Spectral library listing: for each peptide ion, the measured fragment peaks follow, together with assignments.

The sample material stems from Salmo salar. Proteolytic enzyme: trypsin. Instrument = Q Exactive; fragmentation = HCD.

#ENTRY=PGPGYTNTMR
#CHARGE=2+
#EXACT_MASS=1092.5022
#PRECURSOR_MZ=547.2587
  101.071(5)
  104.054(8) imm(M)
  110.072(11)
  110.719(5)
  115.087(7)
  116.071(6)
  127.087(57) a2
  129.103(21)
  130.087(7)
  136.076(27) imm(Y)
  147.113(9)
  155.082(100) b2
  158.093(7) y1-17
  171.113(9)
  175.119(36) y1
  193.098(4)
  212.103(12) int. GPG
  219.081(6)
  249.160(7)
  290.149(6)
  309.156(9) b4
  318.145(7) int. PGY
  347.172(16)
  407.209(7) y3
  444.224(9) a5
  461.215(10) y8-18^2
  470.222(83) y8^2
  472.217(4) b5
  481.214(9)
  489.730(7) y9-18^2
  498.733(12) y9^2
  521.250(18) y4
  591.277(5)
  622.298(64) y5
  656.265(4)
  777.348(5)
  785.359(32) y6
  842.383(87) y7
  939.439(35) y8
  996.458(73) y9
Conf.: 99%

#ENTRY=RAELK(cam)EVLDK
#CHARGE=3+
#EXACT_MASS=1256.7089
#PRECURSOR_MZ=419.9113
  102.055(7) imm(E)
  113.108(11)
  129.103(34) y1-18
  130.086(38) y1-17
  141.102(10)
  143.118(11)
  147.113(34) y1
  149.023(7)
  169.097(9)
  183.111(5)
  186.124(5)
  187.144(10)
  226.118(12)
  229.119(10) int. EV
  262.140(25) y2
  282.182(5)
  282.686(10)
  283.177(11)
  291.690(100)
  305.687(11)
  319.686(14) b5-17^2
  329.193(10) a3
  356.210(6)
  357.187(32) b3
  370.208(8)
  375.224(8) y3
  378.721(8)
  384.206(11) b6-17^2
  392.719(41) b6^2
  404.904(12)
  428.255(15)
  434.239(8)
  442.249(18) b7^2
  470.270(11) b4
  474.289(11) y4
  487.302(5)
  556.312(8) b9^2
  603.333(15) y5
  655.386(9) b5
  784.431(6) b6
Conf.: 90%

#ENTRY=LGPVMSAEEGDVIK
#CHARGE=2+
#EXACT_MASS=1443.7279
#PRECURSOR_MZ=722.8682
  110.072(10)
  120.081(10)
  127.087(7)
  129.102(24) y1-18
  130.086(15) y1-17
  136.076(9)
  147.113(25) y1
  155.082(32)
  159.091(7)
  169.133(100)
  183.149(9)
  197.128(42)
  211.144(6)
  226.154(13)
  227.175(6)
  251.052(8)
  254.149(24) int. GPV
  260.197(11) y2
  268.165(14) b3
  309.192(7)
  328.170(8) int. PVM
  339.238(19) a4
  359.264(11) y3
  367.235(8) b4
  407.246(10)
  422.276(7)
  444.245(9)
  531.313(10) y5
  589.210(6)
  603.346(8)
  616.269(20)
  637.819(8) y12^2
  638.313(8)
  660.355(8) y6
  789.400(9) y7
  813.473(10)
  860.437(18) y8
  861.429(7)
  947.469(43) y9
  1078.509(39) y10
Conf.: 99%